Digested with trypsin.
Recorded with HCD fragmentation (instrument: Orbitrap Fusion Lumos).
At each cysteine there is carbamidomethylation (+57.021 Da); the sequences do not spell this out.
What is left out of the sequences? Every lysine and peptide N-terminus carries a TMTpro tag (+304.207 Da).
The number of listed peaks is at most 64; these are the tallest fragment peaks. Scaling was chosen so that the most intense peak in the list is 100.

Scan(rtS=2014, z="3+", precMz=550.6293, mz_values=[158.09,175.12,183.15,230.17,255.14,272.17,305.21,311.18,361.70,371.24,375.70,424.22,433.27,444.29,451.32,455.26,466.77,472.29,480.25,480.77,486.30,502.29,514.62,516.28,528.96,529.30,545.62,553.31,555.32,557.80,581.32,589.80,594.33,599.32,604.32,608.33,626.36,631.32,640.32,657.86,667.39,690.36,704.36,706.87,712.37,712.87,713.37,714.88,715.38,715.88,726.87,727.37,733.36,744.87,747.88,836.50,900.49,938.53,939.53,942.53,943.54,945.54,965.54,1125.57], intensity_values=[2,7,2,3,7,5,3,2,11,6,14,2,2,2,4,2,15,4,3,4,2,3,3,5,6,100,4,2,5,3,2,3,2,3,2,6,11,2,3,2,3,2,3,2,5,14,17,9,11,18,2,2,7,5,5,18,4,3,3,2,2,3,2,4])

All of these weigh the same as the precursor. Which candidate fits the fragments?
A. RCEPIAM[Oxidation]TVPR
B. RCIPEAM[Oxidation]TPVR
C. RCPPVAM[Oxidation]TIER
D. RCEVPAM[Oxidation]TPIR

Best fit: A
Matched b and y fragment ions: 13 for A, 9 for B, 2 for C and 5 for D.

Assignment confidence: confident, 99%
Annotation: 158.09 (y1-NH3) | 175.12 (y1) | 255.14 (y2-NH3) | 272.17 (y2) | 305.21 (tag ion) | 311.18 (b2(2+)) | 371.24 (y3) | 375.70 (b3(2+)) | 424.22 (b4(2+)) | 455.26 (y4-NH3) | 472.29 (y4) | 480.77 (b5(2+)) | 516.28 (b6(2+)) | 529.30 (p-CH4SO(3+)) | 555.32 (y5-CH4SO) | 589.80 (b7(2+)) | 604.32 (b2-NH3) | 626.36 (y6-CH4SO) | 631.32 (b8-H2O(2+)) | 640.32 (b8(2+)) | 690.36 (y6) | 733.36 (b3-NH3) | 836.50 (y8-CH4SO) | 900.49 (y8) | 965.54 (y9-CH4SO) | 1125.57 (y10-CH4SO)